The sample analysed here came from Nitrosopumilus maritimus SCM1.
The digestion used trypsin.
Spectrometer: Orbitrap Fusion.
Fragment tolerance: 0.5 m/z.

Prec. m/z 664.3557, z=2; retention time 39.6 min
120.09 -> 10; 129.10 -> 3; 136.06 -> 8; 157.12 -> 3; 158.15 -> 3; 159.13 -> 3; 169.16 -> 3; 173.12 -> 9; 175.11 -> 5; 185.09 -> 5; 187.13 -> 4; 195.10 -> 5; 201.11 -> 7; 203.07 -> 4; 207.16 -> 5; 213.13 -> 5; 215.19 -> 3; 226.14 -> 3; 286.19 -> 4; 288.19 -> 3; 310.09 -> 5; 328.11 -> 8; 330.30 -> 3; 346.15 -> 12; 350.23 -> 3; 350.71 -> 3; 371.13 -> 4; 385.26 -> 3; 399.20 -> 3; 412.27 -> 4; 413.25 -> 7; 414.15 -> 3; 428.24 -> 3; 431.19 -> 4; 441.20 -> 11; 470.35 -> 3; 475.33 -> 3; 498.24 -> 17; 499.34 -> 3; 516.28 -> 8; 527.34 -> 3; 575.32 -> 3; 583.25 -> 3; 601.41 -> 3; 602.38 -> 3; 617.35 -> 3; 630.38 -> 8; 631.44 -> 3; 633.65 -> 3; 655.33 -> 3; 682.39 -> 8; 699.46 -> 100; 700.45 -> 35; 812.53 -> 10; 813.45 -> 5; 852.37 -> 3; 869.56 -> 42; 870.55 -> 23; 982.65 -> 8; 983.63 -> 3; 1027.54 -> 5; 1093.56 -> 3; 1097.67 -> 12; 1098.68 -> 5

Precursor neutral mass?
Mass (neutral) 1326.697 Da, computed as (m/z − 1.00728) × 2.

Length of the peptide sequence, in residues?
It has 11 residues.

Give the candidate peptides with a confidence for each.
1. ETDLGIPQWIR (confident)

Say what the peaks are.
157.12: y1-H2O | 175.11: y1 | 203.07: a2 | 213.13: b2-H2O | 288.19: y2 | 328.11: b3-H2O | 346.15: b3 | 350.23: y5++ | 431.19: a4 | 441.20: b4-H2O | 498.24: b5-H2O | 499.34: b5-H2O isotope | 516.28: b5 | 601.41: a6 | 602.38: y4 | 682.39: y5-NH3 | 699.46: y5 | 700.45: y5 isotope | 812.53: y6 | 813.45: y6 isotope | 869.56: y7 | 870.55: y7 isotope | 982.65: y8 | 983.63: y8 isotope | 1097.67: y9 | 1098.68: y9 isotope

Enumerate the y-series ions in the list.
y1, y2, y4, y5, y6, y7, y8 and y9.

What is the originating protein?
Phosphate ABC transporter, periplasmic phosphate-binding protein (Nmar_0479, A9A189), residues 376 to 386.

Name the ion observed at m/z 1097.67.
Peak m/z 1097.67 -> y9: the last 9 residues (DLGIPQWIR), charge 1+.

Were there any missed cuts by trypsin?
Zero.